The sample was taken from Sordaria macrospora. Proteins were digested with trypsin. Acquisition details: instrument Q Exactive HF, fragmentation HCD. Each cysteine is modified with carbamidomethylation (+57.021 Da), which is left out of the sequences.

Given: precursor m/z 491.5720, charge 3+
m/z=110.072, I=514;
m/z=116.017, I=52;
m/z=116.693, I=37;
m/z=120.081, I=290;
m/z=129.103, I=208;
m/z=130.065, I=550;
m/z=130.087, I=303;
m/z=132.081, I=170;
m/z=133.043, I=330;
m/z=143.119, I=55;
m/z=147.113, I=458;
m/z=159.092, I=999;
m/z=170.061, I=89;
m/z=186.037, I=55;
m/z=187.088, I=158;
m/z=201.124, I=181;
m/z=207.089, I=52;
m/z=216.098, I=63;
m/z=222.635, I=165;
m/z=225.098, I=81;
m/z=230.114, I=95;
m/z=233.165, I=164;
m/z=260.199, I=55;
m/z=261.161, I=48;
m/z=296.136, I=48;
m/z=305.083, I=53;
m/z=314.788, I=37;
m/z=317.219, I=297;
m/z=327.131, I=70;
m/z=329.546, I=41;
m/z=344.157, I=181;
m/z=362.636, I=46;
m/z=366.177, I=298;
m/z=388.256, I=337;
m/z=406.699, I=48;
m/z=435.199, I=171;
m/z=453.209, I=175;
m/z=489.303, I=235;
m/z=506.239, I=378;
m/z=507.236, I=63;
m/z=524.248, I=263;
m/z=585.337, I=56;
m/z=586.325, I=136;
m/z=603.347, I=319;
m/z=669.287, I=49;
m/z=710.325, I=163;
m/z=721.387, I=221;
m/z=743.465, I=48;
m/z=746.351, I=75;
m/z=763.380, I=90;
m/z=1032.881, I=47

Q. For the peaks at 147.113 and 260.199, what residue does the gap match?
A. Delta = 113.086; match: leucine or isoleucine (L/I) (residue mass 113.084).

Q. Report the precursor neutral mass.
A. 1471.694 Da, where the mass equals 3 times (m/z − 1.00728).

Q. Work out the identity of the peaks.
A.
m/z 147.113: y1
m/z 260.199: y2
m/z 317.219: y3
m/z 388.256: y4
m/z 489.303: y5
m/z 603.347: y6
m/z 763.380: y7
m/z 366.177: b3
m/z 453.209: b4
m/z 524.248: b5
m/z 710.325: b6
m/z 129.103: y1-H2O
m/z 130.087: y1-NH3
m/z 585.337: y6-H2O
m/z 586.325: y6-NH3
m/z 746.351: y7-NH3
m/z 435.199: b4-H2O
m/z 506.239: b5-H2O
m/z 201.124: a2
m/z 207.089: int HS-H2O
m/z 216.098: int NT
m/z 225.098: int HS
m/z 230.114: int TAG
m/z 296.136: int HSA
m/z 344.157: int NTAG
m/z 110.072: imm. H
m/z 133.043: imm. C(cam)
m/z 159.092: imm. W

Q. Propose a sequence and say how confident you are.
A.
* DLHSAWCNTAGIK - secure

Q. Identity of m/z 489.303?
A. Peak at m/z 489.303, assigned y5: the last 5 residues (TAGIK), charge 1+.